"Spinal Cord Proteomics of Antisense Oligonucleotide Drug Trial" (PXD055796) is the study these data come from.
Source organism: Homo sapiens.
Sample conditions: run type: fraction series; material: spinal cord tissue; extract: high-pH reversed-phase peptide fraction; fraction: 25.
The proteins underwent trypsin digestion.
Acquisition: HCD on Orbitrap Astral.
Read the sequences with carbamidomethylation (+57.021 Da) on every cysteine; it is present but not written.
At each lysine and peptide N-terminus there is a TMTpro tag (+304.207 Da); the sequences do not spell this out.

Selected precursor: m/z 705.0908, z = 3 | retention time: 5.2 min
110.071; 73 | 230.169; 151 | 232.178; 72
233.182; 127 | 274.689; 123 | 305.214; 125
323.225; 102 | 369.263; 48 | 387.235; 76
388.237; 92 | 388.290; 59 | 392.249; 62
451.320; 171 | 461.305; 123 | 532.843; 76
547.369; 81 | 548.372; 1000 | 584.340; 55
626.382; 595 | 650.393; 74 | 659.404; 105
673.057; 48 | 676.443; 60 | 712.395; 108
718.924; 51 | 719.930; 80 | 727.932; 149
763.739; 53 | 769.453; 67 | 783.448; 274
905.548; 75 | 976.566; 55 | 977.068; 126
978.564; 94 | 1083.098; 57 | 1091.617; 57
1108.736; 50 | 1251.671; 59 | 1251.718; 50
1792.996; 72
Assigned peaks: y1 +K at 451.320; y2 +P at 548.372; y2++ at 274.689; b1++ +K at 369.263; b7++ at 626.382; b9++ +WQ at 783.448; y3-NH3 at 659.404; tag ion at 305.214
First choice: KLTGGAN[+0.9840]WQPK 75%